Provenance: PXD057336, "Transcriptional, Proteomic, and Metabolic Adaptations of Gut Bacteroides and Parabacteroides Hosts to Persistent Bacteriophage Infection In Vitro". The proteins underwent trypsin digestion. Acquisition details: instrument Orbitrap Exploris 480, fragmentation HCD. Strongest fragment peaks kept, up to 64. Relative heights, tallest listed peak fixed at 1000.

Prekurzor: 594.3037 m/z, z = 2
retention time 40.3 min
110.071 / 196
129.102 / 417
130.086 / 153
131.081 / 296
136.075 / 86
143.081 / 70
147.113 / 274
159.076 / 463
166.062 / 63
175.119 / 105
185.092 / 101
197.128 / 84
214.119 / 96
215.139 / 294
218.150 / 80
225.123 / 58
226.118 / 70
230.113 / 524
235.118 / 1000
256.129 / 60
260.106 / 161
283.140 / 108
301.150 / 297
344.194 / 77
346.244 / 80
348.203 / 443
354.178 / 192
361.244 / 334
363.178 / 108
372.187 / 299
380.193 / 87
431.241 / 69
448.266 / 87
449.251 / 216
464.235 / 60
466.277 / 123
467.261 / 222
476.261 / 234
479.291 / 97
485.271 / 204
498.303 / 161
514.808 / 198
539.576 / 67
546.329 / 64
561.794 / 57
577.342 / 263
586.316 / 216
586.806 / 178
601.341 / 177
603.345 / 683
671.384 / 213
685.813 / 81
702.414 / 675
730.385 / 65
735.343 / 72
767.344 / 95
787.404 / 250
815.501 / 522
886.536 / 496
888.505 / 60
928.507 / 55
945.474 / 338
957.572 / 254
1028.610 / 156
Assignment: EIGTGEGQQIR 90%
Precursor error: -1.2 ppm
Intensity explained: 10%
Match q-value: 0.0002
Order taken from the database: E1-I2, G3-T4, G7-I10
Peak annotations:
- 175.119: y1
- 215.139: a2
- 225.123: b2-H2O
- 464.235: y9-H2O^2
- 601.341: y5
- 730.385: y6
- 787.404: y7
- 945.474: y9
Probable second peptide in the scan: SAAAALVGAEKAK (2+), giving y1 147.113, b2 159.076, y2 218.150, b3 230.113, b4 301.150, y3 346.244, b5 372.187, b6 485.271, y6 603.345, y7 702.414, y8 815.501, y9 886.536, y10 957.572, y11 1028.610